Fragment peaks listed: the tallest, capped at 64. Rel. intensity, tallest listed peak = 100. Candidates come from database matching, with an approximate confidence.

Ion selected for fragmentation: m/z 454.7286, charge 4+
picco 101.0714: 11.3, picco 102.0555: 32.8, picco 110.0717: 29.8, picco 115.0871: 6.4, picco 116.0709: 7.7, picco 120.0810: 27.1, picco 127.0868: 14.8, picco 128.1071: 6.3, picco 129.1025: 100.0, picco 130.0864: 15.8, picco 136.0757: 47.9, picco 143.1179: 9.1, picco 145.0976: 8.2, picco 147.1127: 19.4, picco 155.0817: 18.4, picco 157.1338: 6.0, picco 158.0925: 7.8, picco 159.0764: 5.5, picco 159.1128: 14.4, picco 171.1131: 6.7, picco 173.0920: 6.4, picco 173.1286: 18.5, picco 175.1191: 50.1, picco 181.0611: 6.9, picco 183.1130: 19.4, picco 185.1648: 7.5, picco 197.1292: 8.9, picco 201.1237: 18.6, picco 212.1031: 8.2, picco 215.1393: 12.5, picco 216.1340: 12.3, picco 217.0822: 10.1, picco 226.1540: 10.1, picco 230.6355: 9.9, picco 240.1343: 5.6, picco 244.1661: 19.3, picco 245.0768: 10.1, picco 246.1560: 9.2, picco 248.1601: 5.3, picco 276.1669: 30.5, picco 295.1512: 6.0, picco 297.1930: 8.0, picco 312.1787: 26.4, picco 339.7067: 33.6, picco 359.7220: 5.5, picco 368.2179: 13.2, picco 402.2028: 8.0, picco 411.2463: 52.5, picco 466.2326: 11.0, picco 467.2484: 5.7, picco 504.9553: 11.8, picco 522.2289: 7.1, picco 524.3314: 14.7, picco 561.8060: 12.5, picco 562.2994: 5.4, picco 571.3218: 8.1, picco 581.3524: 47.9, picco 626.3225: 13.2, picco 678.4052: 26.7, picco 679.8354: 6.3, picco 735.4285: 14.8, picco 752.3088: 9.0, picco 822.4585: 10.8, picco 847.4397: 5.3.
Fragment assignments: {"y1 +R": 175.1191, "y2 +H": 312.1787, "y3 +V": 411.2463, "y4 +I": 524.3314, "y5 +G": 581.3524, "y6 +P": 678.4052, "y6++": 339.7067, "y7 +G": 735.4285, "y7++": 368.2179, "y8 +S": 822.4585, "b2 +IS": 201.1237, "y1-NH3": 158.0925, "y2-NH3": 295.1512, "y9-H2O++": 467.2484, "b2-H2O": 183.1130, "a2": 173.1286, "GP-CO internal": 127.0868, "GI-CO internal": 143.1179, "GP internal": 155.0817, "GI internal": 171.1131, "GPG internal": 212.1031, "SK internal": 216.1340, "ES internal": 217.0822, "DE internal": 245.0768, "immonium E": 102.0555, "immonium H": 110.0717, "immonium Y": 136.0757}
Peptide call: ISKEEYDESGPGIVHR
Conf.: 99%
Mods: none | Chemical formula: C78H122N22O28 | Calculated monoisotopic mass: 1814.8799 Da | Precursor mass error: +3.0 ppm | Intensity explained: 55% | Bond coverage: 9 of 15 | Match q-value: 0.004 | Neutral mass: 1814.885 Da

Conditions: The origin of the sample is Drosophila melanogaster. Experimental condition: strain: w1118; material: ovary; genotype: wild type (control); time: 3-5 days old; treatment: Nxf3 immunoprecipitation; extract: anti-Nxf3 immunoprecipitate, on-bead trypsin digest. The digestion used trypsin. Fragmentation was carried out by HCD, with Q Exactive HF as the instrument.